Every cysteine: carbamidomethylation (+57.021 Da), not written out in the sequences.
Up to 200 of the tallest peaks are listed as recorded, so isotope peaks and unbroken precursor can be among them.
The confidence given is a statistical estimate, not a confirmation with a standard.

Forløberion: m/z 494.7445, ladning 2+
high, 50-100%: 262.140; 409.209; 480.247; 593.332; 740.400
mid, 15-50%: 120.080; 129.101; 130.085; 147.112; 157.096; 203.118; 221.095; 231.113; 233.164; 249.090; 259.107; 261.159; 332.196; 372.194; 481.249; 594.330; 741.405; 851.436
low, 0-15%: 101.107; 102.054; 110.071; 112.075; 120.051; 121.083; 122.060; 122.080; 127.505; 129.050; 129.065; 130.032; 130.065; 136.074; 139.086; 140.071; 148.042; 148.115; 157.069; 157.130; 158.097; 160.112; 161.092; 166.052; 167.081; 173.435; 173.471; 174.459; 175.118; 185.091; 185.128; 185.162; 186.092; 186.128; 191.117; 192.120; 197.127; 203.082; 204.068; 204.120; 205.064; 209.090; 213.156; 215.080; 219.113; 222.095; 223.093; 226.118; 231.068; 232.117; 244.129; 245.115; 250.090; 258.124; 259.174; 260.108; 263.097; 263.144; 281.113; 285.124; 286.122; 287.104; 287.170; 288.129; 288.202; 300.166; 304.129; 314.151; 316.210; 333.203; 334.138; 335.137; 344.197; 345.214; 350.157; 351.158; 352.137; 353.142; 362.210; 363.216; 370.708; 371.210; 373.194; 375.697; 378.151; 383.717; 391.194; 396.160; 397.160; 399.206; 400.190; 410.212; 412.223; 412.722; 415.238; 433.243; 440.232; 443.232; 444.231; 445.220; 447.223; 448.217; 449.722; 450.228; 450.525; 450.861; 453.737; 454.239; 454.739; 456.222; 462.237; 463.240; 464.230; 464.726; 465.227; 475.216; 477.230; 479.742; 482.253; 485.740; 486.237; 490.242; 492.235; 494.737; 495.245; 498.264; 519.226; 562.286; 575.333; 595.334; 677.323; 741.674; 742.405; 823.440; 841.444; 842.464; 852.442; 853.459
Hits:
1. M[+15.9949]TFLAFDK (confidence 99%)
PTMs: oxidation on M1 | Formula: C46H69N9O13S | Calculated monoisotopic mass: 987.4736 Da | Precursor mass error: +0.9 ppm | Backbone bonds with an ion: 7 of 7 | Organism: Fusobacterium nucleatum | Residues the ladder does not order: none
Fragment assignments: 101.107 imm(K); 120.080 imm(F); 121.083 imm(F) iso1; 129.101 y1-H2O; 130.085 y1-NH3; 147.112 y1; 148.115 y1 iso1; 185.091 b2-CH4SO; 185.128 internal LA; 191.117 internal AF-CO; 192.120 internal AF-CO iso1; 219.113 internal AF; 221.095 a2; 233.164 internal FL-CO; 244.129 y2-H2O; 245.115 y2-NH3; 249.090 b2; 261.159 internal FL; 262.140 y2; 263.144 y2 iso1; 332.196 internal FLA; 344.197 internal TFL-H2O; 362.210 internal TFL; 363.216 internal TFL iso1; 370.708 y6^2; 371.210 y6^2 iso1; 378.151 b3-H2O; 391.194 y3-H2O; 396.160 b3; 397.160 b3 iso1; 409.209 y3; 410.212 y3 iso1; 412.223 y7-H2O^2; 412.722 y7-H2O^2 iso1; 433.243 internal TFLA; 447.223 internal LAFD; 462.237 y4-H2O; 480.247 y4; 481.249 y4 iso1; 482.253 y4 iso2; 485.740 precursor-H2O^2; 486.237 precursor-H2O^2 iso1; 593.332 y5; 594.330 y5 iso1; 595.334 y5 iso2; 740.400 y6; 741.405 y6 iso1; 742.405 y6 iso2; 823.440 y7-H2O; 841.444 y7

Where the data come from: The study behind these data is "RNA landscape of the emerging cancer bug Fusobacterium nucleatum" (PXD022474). organism=Fusobacterium nucleatum subsp. nucleatum ATCC 23726. Sample details: strain: ATCC 23726. For digestion, trypsin was used. Mass spectrometer Orbitrap Fusion, fragmentation HCD.